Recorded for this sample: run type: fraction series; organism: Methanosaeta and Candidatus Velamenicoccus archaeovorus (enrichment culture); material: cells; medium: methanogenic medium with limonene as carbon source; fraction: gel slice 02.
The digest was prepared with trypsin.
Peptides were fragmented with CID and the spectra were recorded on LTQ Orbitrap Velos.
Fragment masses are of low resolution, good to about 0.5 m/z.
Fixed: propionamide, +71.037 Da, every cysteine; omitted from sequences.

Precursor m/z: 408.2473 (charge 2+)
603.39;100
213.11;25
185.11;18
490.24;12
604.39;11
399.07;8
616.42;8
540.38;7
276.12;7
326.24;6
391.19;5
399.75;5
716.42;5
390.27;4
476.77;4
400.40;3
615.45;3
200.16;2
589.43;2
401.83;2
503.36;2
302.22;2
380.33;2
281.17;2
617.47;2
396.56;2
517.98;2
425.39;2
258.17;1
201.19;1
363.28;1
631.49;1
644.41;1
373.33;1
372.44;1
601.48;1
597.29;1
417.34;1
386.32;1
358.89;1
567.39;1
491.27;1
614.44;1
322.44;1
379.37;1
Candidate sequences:
* VLLVDEK (almost certain)
Mods: none | Chemical formula: C37H66N8O12 | Calculated mass: 814.4800 Da | Share of listed intensity explained: 75% | Backbone bonds with an ion: 5 of 6 | Neutral mass: 814.480 Da
Identified fragments:
603.39;100 <y5>
213.11;25 <b2>
185.11;18 <a2>
490.24;12 <y4>
604.39;11 <y5+i>
399.07;8 <precursor-H2O^2>
616.42;8 <?>
540.38;7 <b5>
276.12;7 <y2>
326.24;6 <b3>
391.19;5 <y3>
399.75;5 <?>
716.42;5 <y6>
390.27;4 <?>
476.77;4 <?>
400.40;3 <?>
615.45;3 <?>
200.16;2 <?>
589.43;2 <?>
401.83;2 <?>
503.36;2 <?>
302.22;2 <?>
380.33;2 <?>
281.17;2 <?>
617.47;2 <?>
396.56;2 <?>
517.98;2 <?>
425.39;2 <?>
258.17;1 <?>
201.19;1 <?>
363.28;1 <?>
631.49;1 <?>
644.41;1 <?>
373.33;1 <?>
372.44;1 <?>
601.48;1 <?>
597.29;1 <?>
417.34;1 <?>
386.32;1 <?>
358.89;1 <?>
567.39;1 <?>
491.27;1 <y4+i>
614.44;1 <?>
322.44;1 <?>
379.37;1 <?>